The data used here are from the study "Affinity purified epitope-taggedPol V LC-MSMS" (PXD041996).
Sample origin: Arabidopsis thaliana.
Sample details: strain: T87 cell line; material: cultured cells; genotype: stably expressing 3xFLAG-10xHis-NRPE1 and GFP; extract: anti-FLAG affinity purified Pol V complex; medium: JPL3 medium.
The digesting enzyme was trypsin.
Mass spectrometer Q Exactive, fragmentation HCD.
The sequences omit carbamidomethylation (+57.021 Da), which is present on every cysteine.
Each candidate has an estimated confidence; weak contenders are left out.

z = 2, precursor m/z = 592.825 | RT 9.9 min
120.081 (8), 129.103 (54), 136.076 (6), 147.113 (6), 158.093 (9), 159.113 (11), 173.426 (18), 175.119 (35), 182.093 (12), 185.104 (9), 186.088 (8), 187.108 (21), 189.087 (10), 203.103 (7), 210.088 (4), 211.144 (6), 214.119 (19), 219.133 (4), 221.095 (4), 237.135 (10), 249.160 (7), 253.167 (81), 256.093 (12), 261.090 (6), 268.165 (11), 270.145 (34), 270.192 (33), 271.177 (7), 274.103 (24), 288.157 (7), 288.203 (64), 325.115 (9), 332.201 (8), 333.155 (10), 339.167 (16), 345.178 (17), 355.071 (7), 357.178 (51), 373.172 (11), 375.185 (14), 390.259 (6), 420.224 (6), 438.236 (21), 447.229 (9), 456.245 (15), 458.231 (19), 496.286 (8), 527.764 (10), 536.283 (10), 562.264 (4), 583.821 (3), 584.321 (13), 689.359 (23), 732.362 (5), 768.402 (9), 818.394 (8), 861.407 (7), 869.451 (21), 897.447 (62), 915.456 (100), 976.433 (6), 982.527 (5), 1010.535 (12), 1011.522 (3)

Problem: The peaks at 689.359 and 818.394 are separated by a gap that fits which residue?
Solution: Difference 129.035, in line with glutamate (E) (residue mass 129.043).

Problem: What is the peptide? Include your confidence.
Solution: IRPEGTNELR
Confidence: 99%

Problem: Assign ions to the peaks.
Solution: {"158.093": "y1-NH3", "175.119": "y1", "253.167": "b2-NH3", "270.192": "b2", "271.177": "y2-NH3", "288.203": "y2", "339.167": "int. NEL-H2O", "357.178": "int. NEL", "458.231": "y8(2+)", "496.286": "b4", "527.764": "y9-NH3(2+)", "536.283": "y9(2+)", "583.821": "p-H2O(2+)", "689.359": "y6", "768.402": "b7", "818.394": "y7", "869.451": "a8", "897.447": "b8", "915.456": "y8", "1010.535": "b9"}

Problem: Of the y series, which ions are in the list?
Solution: y1, y2, y6, y7, y8 and y9.

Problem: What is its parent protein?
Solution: Mediator of RNA polymerase II transcription subunit 15a-like protein (At1g15790, A0A1P8AV92), residues 34 to 43; number of other genes with the same peptide: 3.

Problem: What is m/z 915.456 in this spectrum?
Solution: Assignment for m/z 915.456: y8, i.e. the last 8 residues (PEGTNELR), charge 1+.

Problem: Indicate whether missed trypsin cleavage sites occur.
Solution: No.